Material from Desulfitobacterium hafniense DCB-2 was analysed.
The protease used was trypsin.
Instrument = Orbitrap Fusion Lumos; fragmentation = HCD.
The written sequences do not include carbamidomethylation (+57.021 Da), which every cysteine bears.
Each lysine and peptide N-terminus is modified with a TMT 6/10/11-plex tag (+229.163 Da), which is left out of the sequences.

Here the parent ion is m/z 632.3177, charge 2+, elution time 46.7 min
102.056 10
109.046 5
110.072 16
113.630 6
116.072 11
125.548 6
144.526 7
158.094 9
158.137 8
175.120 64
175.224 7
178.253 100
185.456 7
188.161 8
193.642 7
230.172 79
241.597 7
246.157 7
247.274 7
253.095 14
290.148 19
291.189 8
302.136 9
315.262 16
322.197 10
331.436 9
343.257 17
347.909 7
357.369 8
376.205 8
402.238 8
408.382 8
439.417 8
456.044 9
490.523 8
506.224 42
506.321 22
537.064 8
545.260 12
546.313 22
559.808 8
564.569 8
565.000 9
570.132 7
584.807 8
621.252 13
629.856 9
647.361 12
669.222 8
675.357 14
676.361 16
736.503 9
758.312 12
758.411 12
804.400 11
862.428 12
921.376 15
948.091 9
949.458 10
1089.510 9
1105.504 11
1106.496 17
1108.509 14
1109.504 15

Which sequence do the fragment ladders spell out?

Charge 2+ and m/z 632.3177 put the neutral mass of the precursor at 1262.621 Da.

For the y series, read from the C-terminus and start from water plus a proton (19.018):
y1 175.120: +156.102 = R
y2 290.148: +115.028 = D
y4 506.224: +216.076 = a gap that may be D + T, or E + S (this step gives no order)
y5 621.252: +115.028 = D
y6 758.312: +137.060 = H
y7 921.376: +163.064 = Y
Intact peptide (MH+) less the final y ion: 342.25 = L/I with the terminal +229.16

b ions in order from the N-terminus, measured from a proton (1.007):
b1 343.257: +342.250 = L/I with the terminal +229.16
b2 506.321: +163.064 = Y
b4 758.411: +252.090 = a gap that may be D + H (this step gives no order)
b? 1089.510: +331.099 = residues not identified by this step
The last b ion falls 156.11 short of MH+ minus water, which corresponds to R

That gives LYHD[216.076 Da]DR; these steps do not settle the rest. Read L as L or I.

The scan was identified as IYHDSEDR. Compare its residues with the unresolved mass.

The gap of 216.076 is SE, calculated 216.075.
Calculated mass 1262.609 Da; observed 1262.621 Da.

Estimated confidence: 99%
Ion assignments:
* 175.120 = y1
* 290.148 = y2
* 506.224 = y4
* 621.252 = y5
* 758.312 = y6
* 921.376 = y7
* 343.257 = b1
* 506.321 = b2
* 758.411 = b4
* 1089.510 = b7
* 545.260 = b7²⁺
* 158.094 = y1-NH3
* 315.262 = a1
* 102.056 = imm(E)
* 110.072 = imm(H)
* 230.172 = whole tag